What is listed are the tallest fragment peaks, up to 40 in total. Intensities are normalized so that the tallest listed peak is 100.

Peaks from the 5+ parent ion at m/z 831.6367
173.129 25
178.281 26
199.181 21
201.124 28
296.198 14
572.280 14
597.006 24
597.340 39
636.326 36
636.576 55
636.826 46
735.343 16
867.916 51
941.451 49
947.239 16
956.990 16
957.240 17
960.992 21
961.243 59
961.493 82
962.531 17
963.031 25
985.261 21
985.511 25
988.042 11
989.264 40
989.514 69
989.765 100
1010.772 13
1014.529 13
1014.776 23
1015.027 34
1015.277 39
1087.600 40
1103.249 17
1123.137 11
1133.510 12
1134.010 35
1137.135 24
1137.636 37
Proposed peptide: VTLGTQPTVLRTFRSLSTTNVFAC(+57.02)SDRPTVIYSSNHK (0.60); alternatively another sequence or form (0.40)
Neutral mass: 4153.147 Da
Peak labels:
m/z 173.129: a2+
m/z 201.124: b2+
m/z 296.198: b3-H2O+
m/z 572.280: y5+
m/z 735.343: y6+
m/z 867.916: y15++
m/z 941.451: y16++
m/z 1087.600: b20++
m/z 1137.135: b21++
m/z 1137.636: b21++ M+1

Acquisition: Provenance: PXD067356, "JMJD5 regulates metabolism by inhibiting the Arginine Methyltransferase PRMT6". Organisms in this study: Homo sapiens and Mus musculus. Conditions of this sample: genotype: JMJD5 wild type. enzyme=trypsin. Precursors were fragmented using HCD; instrument: Orbitrap Fusion Lumos.